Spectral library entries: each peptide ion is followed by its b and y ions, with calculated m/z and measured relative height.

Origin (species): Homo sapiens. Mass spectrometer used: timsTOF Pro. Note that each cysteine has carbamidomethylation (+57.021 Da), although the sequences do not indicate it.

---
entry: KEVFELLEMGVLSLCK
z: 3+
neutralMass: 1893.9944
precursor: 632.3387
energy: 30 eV
mass_to_charge: [454.241, 507.260, 620.344, 719.412, 746.408, 776.433, 859.492, 907.474, 988.535, 1119.575]
h: [999, 145, 606, 131, 641, 958, 682, 455, 372, 145]
annotation: ["y8(2+)", "y4", "y5", "y6", "b6", "y7", "b7", "y8", "b8", "b9"]

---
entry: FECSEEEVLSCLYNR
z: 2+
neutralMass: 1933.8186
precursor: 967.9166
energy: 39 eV
mass_to_charge: [277.118, 289.162, 437.149, 452.225, 524.181, 565.309, 653.224, 725.340, 782.266, 812.372, 911.309, 925.456, 1010.377, 1024.524, 1123.461, 1153.567, 1282.610, 1498.684]
h: [507, 564, 502, 336, 388, 616, 347, 254, 160, 383, 626, 316, 999, 223, 197, 342, 166, 228]
annotation: ["b2", "y2", "b3", "y3", "b4", "y4", "b5", "y5", "b6", "y6", "b7", "y7", "b8", "y8", "b9", "y9", "y10", "y12"]

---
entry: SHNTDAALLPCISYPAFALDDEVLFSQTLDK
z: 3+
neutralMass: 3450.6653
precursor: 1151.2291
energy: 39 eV
mass_to_charge: [691.362, 697.290, 772.364, 923.458, 929.943, 951.515, 965.462, 1050.583, 1381.162]
h: [699, 575, 999, 724, 762, 887, 912, 712, 762]
annotation: ["y6", "b7", "b14(2+)", "b9", "b17(2+)", "y8", "b18(2+)", "y9", "b25(2+)"]

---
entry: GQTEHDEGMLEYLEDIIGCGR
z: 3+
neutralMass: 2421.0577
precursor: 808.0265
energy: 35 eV
mass_to_charge: [287.135, 392.171, 449.193, 460.219, 493.188, 516.761, 549.730, 553.237, 562.277, 598.292, 614.251, 668.263, 675.361, 695.783, 752.325, 790.388, 797.306, 816.846, 854.328, 874.359, 919.430, 930.901, 985.368, 987.443, 1032.514, 1098.452, 1195.578, 1227.495, 1390.558]
h: [418, 467, 329, 305, 459, 166, 426, 353, 443, 500, 524, 305, 203, 966, 333, 552, 313, 357, 211, 41, 999, 658, 544, 321, 154, 743, 288, 77, 203]
annotation: ["b3", "y3", "y4", "y8(2+)", "b9(2+)", "y9(2+)", "b10(2+)", "b5", "y5", "y10(2+)", "b11(2+)", "b6", "y6", "b12(2+)", "b13(2+)", "y7", "b7", "b14(2+)", "b8", "b15(2+)", "y8", "b16(2+)", "b9", "b17(2+)", "y9", "b10", "y10", "b11", "b12"]

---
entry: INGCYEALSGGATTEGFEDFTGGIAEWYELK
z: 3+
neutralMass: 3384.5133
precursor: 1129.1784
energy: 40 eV
mass_to_charge: [445.186, 552.303, 554.787, 633.822, 707.356, 737.292, 738.382, 808.329, 867.425, 921.413, 938.462, 995.957, 1008.445, 1051.546, 1097.005, 1193.526, 1266.636, 1581.685]
h: [679, 469, 693, 652, 666, 320, 394, 408, 999, 163, 496, 911, 129, 299, 659, 482, 408, 136]
annotation: ["b4", "y4", "y9(2+)", "y11(2+)", "y12(2+)", "b6", "y5", "b7", "y6", "b8", "y7", "y17(2+)", "b9", "y8", "y19(2+)", "b12", "y11", "b16"]

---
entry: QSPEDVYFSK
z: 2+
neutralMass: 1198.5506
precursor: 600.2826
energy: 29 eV
mass_to_charge: [234.145, 381.213, 442.193, 544.277, 643.345, 758.372, 887.415, 984.467, 1053.452, 1071.499]
h: [488, 356, 619, 558, 999, 589, 387, 565, 527, 395]
annotation: ["y2", "y3", "b4", "y4", "y5", "y6", "y7", "y8", "b9", "y9"]

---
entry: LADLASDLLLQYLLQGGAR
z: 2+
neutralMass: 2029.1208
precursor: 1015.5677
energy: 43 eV
mass_to_charge: [360.199, 413.239, 571.309, 601.342, 686.336, 714.426, 799.420, 877.489, 912.504, 1005.548, 1118.632, 1153.646, 1231.716]
h: [886, 465, 591, 490, 119, 276, 999, 710, 207, 628, 327, 145, 63]
annotation: ["y4", "b4", "b6", "y6", "b7", "y7", "b8", "y8", "b9", "y9", "y10", "b11", "y11"]

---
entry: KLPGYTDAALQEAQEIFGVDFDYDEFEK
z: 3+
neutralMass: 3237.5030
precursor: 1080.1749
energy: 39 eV
mass_to_charge: [276.155, 423.224, 644.333, 679.851, 682.288, 743.880, 755.822, 808.402, 864.944, 917.473, 938.478, 945.384, 966.989, 1016.523, 1092.452, 1158.615, 1207.479, 1287.658, 1306.547, 1363.569]
h: [338, 653, 753, 976, 507, 999, 876, 945, 692, 838, 538, 400, 707, 676, 492, 438, 261, 407, 215, 377]
annotation: ["y2", "y3", "b12(2+)", "b13(2+)", "y11(2+)", "b14(2+)", "y12(2+)", "b15(2+)", "b16(2+)", "b9", "b17(2+)", "y7", "b18(2+)", "b19(2+)", "y8", "b11", "y9", "b12", "y10", "y11"]